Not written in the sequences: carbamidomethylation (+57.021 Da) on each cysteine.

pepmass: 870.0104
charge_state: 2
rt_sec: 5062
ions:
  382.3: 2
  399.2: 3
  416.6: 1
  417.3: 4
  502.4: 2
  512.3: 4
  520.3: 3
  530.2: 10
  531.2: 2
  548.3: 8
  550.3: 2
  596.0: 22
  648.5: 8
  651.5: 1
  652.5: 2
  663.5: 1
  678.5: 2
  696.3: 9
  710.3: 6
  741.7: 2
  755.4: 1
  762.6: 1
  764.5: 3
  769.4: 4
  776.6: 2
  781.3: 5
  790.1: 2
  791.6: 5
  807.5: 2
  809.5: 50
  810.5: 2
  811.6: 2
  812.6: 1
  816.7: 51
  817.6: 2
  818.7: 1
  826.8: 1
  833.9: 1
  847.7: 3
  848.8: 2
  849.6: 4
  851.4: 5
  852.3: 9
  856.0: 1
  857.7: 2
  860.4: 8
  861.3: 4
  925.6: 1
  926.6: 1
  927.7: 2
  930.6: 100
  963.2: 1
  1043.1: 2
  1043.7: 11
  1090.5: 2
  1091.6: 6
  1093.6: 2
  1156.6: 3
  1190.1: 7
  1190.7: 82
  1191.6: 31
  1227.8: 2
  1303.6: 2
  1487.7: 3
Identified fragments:
- y8^2, 417.3
- b5, 512.3
- y6, 648.5
- b7, 696.3
- y7, 776.6
- b8-18, 791.6
- b8, 809.5
- b8 13C, 810.5
- y9, 930.6
- y10, 1043.7
- b11, 1091.6
- y11, 1156.6
- y12, 1227.8
- b15, 1487.7
Best candidate: VGLLEALLPGQPEAVAR(+6) [98%]
Molecular formula: C72[13C]6H133N21O23; Theoretical neutral mass: 1738.0084 Da; Bonds covered: 8 of 16

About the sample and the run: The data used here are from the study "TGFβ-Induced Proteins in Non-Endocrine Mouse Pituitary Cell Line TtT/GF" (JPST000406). The sample comes from Mus musculus. Digestion was done with trypsin. Instrument: LTQ Orbitrap. Fragment masses are of low resolution, good to about 0.5 m/z.